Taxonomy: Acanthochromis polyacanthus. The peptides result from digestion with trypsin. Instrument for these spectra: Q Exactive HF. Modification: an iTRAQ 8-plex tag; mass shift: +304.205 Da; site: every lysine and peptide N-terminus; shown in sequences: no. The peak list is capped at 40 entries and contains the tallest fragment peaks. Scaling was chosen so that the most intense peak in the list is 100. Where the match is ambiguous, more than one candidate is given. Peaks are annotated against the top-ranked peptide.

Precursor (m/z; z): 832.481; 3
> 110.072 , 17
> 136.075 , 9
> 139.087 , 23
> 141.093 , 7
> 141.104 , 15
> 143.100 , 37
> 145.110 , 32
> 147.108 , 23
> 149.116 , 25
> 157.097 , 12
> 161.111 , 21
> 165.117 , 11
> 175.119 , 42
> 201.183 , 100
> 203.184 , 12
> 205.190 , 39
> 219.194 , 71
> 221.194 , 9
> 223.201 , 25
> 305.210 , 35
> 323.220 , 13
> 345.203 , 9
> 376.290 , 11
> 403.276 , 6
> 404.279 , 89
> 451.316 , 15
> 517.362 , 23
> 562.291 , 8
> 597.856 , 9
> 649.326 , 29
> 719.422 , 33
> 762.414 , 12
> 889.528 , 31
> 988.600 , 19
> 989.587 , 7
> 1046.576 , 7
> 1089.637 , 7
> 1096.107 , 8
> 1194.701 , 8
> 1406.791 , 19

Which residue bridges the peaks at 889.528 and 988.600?
A residue mass of 99.068, that of valine (V), matches the observed gap of 99.072.

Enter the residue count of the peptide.
Its length is 18 residues.

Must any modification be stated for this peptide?
No, nothing to report.

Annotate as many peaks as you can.
175.12 y1, 305.21 intact tag, 376.29 a1, 404.28 b1, 517.36 b2, 562.29 y5, 597.86 y8^2, 649.33 y6, 719.42 b4, 762.41 y7, 889.53 b6, 988.60 b7, 1046.58 y17^2, 1089.64 b8, 1194.70 y8, 1406.79 y10

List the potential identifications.
1) VLSDLGVTPDKISSTAQR (99%)

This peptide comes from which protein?
Protein kinase C (A0A3Q1EB47), residues 304 to 321; the same sequence is also encoded elsewhere (other genes: 1).

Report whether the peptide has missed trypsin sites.
It contains 1, located after K11.

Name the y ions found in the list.
y1, y5, y6, y7, y8, y10 and y17.

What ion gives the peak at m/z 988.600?
The signal at m/z 988.600 corresponds to b7, namely the first 7 residues (VLSDLGV), charge 1+.